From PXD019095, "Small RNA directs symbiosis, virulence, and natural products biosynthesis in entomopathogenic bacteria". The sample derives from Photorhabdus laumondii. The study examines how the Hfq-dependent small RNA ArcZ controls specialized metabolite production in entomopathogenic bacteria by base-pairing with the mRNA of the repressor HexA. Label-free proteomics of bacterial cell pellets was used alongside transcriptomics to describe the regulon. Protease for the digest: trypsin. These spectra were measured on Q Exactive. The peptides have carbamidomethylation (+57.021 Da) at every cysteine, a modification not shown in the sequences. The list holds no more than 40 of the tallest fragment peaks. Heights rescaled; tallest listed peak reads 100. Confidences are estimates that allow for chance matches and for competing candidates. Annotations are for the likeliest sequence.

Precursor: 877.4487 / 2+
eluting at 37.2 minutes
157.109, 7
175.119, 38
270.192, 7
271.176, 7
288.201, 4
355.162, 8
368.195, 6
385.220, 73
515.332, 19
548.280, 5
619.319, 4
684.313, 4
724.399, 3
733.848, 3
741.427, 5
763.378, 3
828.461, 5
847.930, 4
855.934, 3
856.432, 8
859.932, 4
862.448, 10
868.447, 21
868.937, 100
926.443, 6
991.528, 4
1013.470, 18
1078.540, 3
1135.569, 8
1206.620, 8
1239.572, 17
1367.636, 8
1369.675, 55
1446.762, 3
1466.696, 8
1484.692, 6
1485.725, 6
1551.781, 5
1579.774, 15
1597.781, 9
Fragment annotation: 175.119 y1 +R; 288.201 y2 +L; 515.332 y4 +QV; 741.427 y6 +PE; 828.461 y7 +S; 991.528 y8 +Y; 1078.540 y9 +S; 1135.569 y10 +G; 1206.620 y11 +A; 1369.675 y12 +Y; 1484.692 y13 +D; 1597.781 y14 +L; 270.192 b2 +RL; 385.220 b3 +D; 548.280 b4 +Y; 619.319 b5 +A; 763.378 b7 +GS; 926.443 b8 +Y; 1013.470 b9 +S; 1239.572 b11 +PE; 1367.636 b12 +Q; 684.313 b12^2; 1466.696 b13 +V; 733.848 b13^2; 1579.774 b14 +L; 157.109 y1-H2O; 271.176 y2-NH3; 724.399 y6-NH3; 368.195 b3-NH3; 1551.781 a14; 868.447 prec-H2O^2; 868.937 prec-NH3^2; 355.162 internal PEQ
Proposed sequence: RLDYAGSYSPEQVLR
Reliability: firm, 99%
Calculated monoisotopic mass: 1752.8795 Da; Precursor mass error: +1.9 ppm; Share of listed intensity explained: 93%; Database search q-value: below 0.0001; Source protein: Large ribosomal RNA subunit accumulation protein YceD (yceD, A0A6L9JEE3); Residues: 19-33; Observed mass: 1752.883 Da; Residues the ladder does not order: P10-E11